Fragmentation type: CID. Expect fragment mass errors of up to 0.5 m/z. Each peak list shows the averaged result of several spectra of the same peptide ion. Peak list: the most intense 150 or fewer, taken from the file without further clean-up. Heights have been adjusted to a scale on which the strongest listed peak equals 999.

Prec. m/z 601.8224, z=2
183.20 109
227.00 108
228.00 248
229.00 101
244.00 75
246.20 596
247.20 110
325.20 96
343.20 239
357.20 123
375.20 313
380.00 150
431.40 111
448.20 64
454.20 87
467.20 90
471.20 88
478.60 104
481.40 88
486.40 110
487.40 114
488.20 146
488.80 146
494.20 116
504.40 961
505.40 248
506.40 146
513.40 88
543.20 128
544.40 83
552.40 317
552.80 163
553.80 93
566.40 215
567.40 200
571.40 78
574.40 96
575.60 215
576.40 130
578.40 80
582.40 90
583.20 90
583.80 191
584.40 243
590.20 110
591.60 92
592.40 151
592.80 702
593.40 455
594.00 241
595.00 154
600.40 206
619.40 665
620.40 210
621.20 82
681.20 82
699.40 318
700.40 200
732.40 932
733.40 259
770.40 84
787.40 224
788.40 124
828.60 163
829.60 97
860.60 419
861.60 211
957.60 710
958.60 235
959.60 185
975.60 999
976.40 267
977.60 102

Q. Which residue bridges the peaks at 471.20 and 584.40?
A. Spacing 113.20 -> leucine or isoleucine (L/I), residue mass 113.08.

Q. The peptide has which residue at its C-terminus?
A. Arginine, i.e. R.

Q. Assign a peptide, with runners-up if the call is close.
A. VKDKLDEEAR, firm, 99%

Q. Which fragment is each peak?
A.
246.20	y2
325.20	b3-H2O
343.20	b3
357.20	y3-H2O
375.20	y3
454.20	b4-NH3
471.20	b4
504.40	y4
505.40	y4 isotope
552.40	y9^2
566.40	b5-H2O
584.40	b5
592.80	p-H2O^2
619.40	y5
620.40	y5 isotope
699.40	b6
732.40	y6
733.40	y6 isotope
828.60	b7
829.60	b7 isotope
860.60	y7
861.60	y7 isotope
957.60	b8
958.60	b8 isotope
975.60	y8
976.40	y8 isotope

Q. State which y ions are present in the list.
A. y2, y3, y4, y5, y6, y7, y8 and y9.

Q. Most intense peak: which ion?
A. The signal at m/z 975.60 is annotated y8: the last 8 residues (DKLDEEAR), charge 1+.

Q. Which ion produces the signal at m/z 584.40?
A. m/z 584.40 = b5; the first 5 residues (VKDKL), charge 1+.

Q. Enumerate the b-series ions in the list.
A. b3, b4, b5, b6, b7 and b8.